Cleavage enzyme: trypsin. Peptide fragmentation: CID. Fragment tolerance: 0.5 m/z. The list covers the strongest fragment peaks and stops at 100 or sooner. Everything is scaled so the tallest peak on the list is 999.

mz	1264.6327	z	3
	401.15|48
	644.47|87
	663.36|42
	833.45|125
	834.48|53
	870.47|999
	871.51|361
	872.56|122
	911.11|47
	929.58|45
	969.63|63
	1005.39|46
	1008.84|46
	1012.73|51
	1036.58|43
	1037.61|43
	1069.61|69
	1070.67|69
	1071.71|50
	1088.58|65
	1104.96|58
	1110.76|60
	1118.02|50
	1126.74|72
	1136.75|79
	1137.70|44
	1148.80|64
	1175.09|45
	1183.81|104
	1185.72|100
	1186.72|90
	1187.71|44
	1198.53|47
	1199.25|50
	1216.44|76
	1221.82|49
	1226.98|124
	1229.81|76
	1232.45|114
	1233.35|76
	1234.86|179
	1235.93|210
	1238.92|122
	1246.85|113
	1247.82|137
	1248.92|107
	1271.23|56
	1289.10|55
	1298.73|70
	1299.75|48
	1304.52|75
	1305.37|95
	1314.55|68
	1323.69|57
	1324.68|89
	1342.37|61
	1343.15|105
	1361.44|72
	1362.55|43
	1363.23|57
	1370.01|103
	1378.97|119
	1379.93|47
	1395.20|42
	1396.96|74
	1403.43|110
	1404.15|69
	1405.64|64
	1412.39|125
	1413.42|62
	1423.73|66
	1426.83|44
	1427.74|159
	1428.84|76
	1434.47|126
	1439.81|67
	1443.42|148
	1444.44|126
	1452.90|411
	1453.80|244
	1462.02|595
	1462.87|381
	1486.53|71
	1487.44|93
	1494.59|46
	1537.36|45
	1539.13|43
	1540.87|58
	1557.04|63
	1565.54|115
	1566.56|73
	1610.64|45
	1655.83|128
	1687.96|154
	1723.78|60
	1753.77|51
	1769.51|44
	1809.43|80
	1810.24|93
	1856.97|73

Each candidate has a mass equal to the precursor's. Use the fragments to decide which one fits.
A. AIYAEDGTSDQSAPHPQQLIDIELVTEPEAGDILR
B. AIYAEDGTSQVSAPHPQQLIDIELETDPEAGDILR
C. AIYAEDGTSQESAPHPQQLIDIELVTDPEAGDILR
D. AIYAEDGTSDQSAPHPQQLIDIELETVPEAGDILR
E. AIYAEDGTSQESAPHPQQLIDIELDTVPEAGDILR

Select E (AIYAEDGTSQESAPHPQQLIDIELDTVPEAGDILR). Ion matches (b and y): 14 for A, 14 for B, 28 for C, 17 for D and 30 for E.

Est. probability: 0.90
Peak identities: y6 = 644.47, y8 = 870.47, y9 = 969.63, y11 = 1185.72, y12 = 1298.73, y13 = 1427.74, y14 = 1540.87, y15 = 1655.83, y25^2 = 1378.97, y27^2 = 1486.53, y29^2 = 1565.54, b6 = 663.36, b10 = 1036.58, b13 = 1323.69, b19^2 = 1012.73, b21^2 = 1126.74, b23^2 = 1247.82, b26^2 = 1412.39, b27^2 = 1462.02, b34^2 = 1809.43, b27-18^2 = 1452.90, y24-18^2 or b13-18 = 1305.37, b26-18^2 or b14-17 = 1403.43, y8 iso1 = 871.51, y12 iso1 = 1299.75, y13 iso1 = 1428.84